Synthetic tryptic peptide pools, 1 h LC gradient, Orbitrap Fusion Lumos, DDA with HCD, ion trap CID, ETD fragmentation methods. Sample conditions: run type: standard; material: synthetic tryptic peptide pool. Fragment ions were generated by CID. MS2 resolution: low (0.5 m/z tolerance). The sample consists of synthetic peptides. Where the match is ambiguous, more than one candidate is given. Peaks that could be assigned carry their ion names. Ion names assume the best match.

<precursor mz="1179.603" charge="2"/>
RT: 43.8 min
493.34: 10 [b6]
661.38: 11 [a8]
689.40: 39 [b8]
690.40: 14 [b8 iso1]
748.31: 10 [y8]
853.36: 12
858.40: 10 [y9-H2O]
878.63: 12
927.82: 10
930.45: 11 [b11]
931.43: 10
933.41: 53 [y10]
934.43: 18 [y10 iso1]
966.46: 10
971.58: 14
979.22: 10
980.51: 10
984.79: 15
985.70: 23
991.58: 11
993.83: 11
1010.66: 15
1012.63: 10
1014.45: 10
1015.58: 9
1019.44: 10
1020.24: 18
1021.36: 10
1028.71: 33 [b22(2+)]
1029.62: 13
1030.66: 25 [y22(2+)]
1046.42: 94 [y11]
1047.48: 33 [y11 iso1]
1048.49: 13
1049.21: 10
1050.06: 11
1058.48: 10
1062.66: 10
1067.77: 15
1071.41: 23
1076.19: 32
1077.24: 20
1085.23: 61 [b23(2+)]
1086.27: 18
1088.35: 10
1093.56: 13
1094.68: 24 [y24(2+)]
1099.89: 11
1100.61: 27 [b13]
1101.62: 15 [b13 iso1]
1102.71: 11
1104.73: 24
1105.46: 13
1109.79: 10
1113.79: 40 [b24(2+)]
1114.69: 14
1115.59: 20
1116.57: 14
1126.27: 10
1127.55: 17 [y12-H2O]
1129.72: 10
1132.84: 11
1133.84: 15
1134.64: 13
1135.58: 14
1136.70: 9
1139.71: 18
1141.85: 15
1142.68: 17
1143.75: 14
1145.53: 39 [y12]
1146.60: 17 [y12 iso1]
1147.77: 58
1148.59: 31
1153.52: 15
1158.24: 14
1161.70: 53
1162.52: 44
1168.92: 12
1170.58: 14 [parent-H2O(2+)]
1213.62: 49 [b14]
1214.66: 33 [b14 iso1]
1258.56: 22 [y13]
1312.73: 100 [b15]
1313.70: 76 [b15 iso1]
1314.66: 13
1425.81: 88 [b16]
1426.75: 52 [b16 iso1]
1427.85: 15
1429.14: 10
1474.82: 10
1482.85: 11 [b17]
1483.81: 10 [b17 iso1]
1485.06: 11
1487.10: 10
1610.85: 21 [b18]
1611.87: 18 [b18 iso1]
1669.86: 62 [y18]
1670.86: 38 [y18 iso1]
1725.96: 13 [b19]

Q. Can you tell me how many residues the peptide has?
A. 26 amino acid residues.

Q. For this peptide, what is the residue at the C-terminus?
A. Glycine, i.e. G.

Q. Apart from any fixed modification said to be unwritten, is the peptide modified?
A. The answer is no.

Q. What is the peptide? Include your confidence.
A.
#1 GLGAGHPVPSGGILVLGQDQDSLGGG (high)

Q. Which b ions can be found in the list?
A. b6, b8, b11, b13, b14, b15, b16, b17, b18, b19, b22, b23 and b24.

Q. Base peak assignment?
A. It is b15 at m/z 1312.73: the first 15 residues (GLGAGHPVPSGGILV), charge 1+.

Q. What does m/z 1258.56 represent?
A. Identity of m/z 1258.56: y13 - the last 13 residues (LVLGQDQDSLGGG), charge 1+.